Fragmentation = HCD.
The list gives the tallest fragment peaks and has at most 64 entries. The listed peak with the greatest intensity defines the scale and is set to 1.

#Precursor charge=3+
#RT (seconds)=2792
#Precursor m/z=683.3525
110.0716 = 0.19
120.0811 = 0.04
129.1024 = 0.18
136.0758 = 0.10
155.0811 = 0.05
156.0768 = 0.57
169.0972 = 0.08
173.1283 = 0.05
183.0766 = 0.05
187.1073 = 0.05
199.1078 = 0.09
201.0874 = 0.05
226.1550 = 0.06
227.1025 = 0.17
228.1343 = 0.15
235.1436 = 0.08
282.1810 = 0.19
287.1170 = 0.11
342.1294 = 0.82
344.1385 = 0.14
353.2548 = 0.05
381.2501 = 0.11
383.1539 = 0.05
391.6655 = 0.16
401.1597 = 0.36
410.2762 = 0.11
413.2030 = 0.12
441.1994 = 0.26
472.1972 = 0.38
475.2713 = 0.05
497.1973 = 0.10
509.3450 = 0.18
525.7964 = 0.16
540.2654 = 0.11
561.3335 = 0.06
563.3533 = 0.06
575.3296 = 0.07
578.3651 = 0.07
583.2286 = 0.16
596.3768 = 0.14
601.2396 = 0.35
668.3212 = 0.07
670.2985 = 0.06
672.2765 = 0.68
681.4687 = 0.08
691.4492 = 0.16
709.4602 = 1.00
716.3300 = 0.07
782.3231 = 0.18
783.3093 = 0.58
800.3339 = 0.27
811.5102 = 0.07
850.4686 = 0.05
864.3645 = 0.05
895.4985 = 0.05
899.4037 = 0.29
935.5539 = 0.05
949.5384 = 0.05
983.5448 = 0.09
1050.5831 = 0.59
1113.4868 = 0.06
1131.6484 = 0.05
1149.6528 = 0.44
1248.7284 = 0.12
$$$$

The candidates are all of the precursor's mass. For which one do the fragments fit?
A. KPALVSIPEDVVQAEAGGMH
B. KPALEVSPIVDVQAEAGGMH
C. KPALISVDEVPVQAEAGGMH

Result: A, KPALVSIPEDVVQAEAGGMH.

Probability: 99%
Fragment ions: {"Imm-H": 110.0716, "y1": 156.0768, "internal PA": 169.0972, "internal AE-H2O": 183.0766, "internal VS": 187.1073, "internal PE-CO": 199.1078, "internal AE": 201.0874, "b2": 226.1550, "internal PE": 227.1025, "internal VQ": 228.1343, "internal PAL": 282.1810, "y2": 287.1170, "internal PED": 342.1294, "y3": 344.1385, "internal PALV": 381.2501, "y8-H2O 2+": 391.6655, "y4": 401.1597, "b4": 410.2762, "y9-H2O 2+": 441.1994, "y5": 472.1972, "b5": 509.3450, "b10 2+": 525.7964, "internal PEDVV": 540.2654, "b11 2+": 575.3296, "b6-H2O": 578.3651, "y6-H2O": 583.2286, "b6": 596.3768, "y6": 601.2396, "internal PEDVVQ": 668.3212, "y13 2+": 670.2985, "y7": 672.2765, "a7": 681.4687, "b7-H2O": 691.4492, "b7": 709.4602, "y8-H2O": 782.3231, "y8-NH3": 783.3093, "y8": 800.3339, "y9": 899.4037, "b9": 935.5539, "b10": 1050.5831, "b11-H2O": 1131.6484, "b11": 1149.6528, "b12": 1248.7284}